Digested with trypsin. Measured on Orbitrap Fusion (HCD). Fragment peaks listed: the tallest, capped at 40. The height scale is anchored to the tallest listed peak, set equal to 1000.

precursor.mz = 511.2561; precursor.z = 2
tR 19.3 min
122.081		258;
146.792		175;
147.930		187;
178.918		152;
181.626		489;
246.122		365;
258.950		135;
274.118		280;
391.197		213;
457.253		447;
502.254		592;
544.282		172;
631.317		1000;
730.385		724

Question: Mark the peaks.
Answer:
457.253,y4
544.282,y5 +S
631.317,y6 +S
730.385,y7 +V
391.197,b3 +QYV
274.118,b2-H2O
502.254,prec-H2O 2+

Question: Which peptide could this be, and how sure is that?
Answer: QYVSSPNAR (confidence 0.99)